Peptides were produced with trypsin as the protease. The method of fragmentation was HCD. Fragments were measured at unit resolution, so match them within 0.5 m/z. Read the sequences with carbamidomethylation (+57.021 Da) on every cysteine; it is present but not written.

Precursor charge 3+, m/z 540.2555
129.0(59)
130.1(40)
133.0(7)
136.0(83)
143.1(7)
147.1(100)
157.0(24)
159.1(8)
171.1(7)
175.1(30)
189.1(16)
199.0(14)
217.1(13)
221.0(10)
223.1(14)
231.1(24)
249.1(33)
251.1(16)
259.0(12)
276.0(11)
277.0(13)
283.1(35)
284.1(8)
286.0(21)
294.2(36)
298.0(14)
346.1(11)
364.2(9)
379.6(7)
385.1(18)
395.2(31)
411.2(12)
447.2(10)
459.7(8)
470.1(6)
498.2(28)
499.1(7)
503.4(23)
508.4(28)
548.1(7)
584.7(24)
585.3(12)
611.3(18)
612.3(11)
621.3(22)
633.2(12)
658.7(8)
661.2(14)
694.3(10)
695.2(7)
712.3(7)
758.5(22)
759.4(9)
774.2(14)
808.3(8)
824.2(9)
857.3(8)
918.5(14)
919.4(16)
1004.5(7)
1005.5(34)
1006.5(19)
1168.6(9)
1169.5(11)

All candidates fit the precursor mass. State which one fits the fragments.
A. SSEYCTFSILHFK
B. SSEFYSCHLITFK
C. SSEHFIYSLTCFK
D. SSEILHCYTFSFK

SSEFYSCHLITFK, labeled B. Matched fragment ions of the b and y series: 4 for A, 15 for B, 7 for C and 4 for D.

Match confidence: very high, 99%
Peak annotations: 147.1 [y1], 294.2 [y2], 395.2 [y3], 508.4 [y4], 621.3 [y5], 758.5 [y6], 379.6 [y6²⁺], 918.5 [y7], 459.7 [y7²⁺], 1005.5 [y8], 503.4 [y8²⁺], 1168.6 [y9], 584.7 [y9²⁺], 658.7 [y10²⁺], 175.1 [b2], 129.0 [y1-H2O], 157.0 [b2-H2O], 286.0 [b3-H2O], 136.0 [immonium Y], 759.4 [y6 isotope], 1006.5 [y8 isotope]